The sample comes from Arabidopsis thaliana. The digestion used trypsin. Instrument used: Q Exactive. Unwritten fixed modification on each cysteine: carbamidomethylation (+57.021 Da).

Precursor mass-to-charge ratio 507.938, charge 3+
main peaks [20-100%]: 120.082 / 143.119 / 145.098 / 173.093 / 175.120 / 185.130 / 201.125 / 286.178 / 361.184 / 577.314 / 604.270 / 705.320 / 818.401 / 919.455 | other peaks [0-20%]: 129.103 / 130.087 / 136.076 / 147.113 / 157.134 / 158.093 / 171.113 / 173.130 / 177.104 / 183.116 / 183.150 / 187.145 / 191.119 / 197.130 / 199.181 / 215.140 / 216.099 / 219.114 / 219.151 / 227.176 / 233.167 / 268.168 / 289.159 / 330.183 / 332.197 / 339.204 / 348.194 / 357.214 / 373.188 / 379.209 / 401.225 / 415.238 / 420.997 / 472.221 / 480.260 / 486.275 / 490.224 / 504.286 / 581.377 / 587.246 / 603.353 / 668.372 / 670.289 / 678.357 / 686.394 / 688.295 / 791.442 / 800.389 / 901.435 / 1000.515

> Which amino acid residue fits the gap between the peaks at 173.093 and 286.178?
The spacing comes out at 113.085. That corresponds to leucine or isoleucine (L/I), residue mass 113.084.

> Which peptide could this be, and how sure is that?
TALAFVTLTNEGER
Probability correct: 99%

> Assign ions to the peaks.
imm F at 120.082; a2 at 145.098; internal AL-CO at 157.134; y1-NH3 at 158.093; b2 at 173.093; internal VT-CO at 173.130; y1 at 175.120; internal AL at 185.130; internal TL-CO at 187.145; internal AF-CO at 191.119; internal TL-H2O at 197.130; internal VT at 201.125; internal TL at 215.140; internal TN at 216.099; internal AF at 219.114; b3-H2O at 268.168; b3 at 286.178; internal FVT-H2O at 330.183; internal LAF at 332.197; b4-H2O at 339.204; internal FVT at 348.194; b4 at 357.214; y3 at 361.184; y4-H2O at 472.221; b5-H2O at 486.275; y4 at 490.224; b5 at 504.286; y5-NH3 at 587.246; b6 at 603.353; y5 at 604.270; b7-H2O at 686.394; y6-NH3 at 688.295; y6 at 705.320; y7-H2O at 800.389; y7 at 818.401; y8-H2O at 901.435; y8 at 919.455; y9-H2O at 1000.515

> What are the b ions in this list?
b2, b3, b4, b5 and b6.

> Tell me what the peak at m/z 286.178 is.
The annotation at m/z 286.178 is b3, which stands for the first 3 residues (TAL), charge 1+.

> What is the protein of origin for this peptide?
Probable fructokinase-6, chloroplastic (At1g66430, Q9C524), residues 150 to 163; number of other genes with the same peptide: 2.

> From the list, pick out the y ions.
y1, y3, y4, y5, y6, y7 and y8.